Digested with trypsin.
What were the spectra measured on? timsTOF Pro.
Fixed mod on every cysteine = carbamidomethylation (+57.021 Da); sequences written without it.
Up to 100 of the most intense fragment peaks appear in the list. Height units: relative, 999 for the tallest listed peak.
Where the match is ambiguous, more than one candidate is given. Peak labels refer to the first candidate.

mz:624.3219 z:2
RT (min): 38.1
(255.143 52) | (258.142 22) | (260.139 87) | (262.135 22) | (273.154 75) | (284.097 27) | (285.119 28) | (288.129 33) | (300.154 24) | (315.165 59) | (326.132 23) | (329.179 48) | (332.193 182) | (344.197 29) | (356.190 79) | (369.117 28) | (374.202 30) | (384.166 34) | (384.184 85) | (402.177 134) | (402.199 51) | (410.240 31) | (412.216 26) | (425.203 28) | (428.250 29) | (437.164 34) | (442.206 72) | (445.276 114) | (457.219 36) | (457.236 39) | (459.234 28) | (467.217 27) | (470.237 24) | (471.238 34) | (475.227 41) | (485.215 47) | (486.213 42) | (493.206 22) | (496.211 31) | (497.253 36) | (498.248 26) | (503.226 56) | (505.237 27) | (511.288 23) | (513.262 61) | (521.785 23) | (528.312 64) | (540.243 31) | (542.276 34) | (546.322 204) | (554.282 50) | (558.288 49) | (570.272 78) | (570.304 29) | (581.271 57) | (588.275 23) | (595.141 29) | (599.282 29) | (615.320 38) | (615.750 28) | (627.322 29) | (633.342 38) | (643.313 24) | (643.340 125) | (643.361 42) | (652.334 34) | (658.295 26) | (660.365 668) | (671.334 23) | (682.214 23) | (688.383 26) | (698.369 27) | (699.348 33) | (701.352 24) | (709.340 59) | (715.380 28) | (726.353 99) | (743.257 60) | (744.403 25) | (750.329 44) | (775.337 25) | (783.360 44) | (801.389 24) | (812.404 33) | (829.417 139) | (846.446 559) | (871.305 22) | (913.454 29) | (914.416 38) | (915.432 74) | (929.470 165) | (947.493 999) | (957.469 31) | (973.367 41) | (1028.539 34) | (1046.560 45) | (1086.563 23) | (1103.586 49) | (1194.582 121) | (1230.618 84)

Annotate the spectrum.
y3 +QGK	332.193
y4 +L	445.276
y5 +T	546.322
y6 +N	660.365
y7 +W	846.446
y8 +T	947.493
y9 +V	1046.560
y10 +G	1103.586
b5	402.199
b6 +W	588.275
y3-17	315.165
y4-17	428.250
y5-18	528.312
y6-17	643.340
y7-17	829.417
y10-17	1086.563
b5-18	384.184
b6-18	570.272
a5	374.202
parent-18(2+)	615.320
int. NTL	329.179
int. TWN-18	384.166
int. TWN	402.177
int. NTLQ	457.236
int. TWNT	503.226

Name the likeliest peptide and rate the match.
GSGVTWNTLQGK
Posterior probability: 99%
Not ruled out: none in contention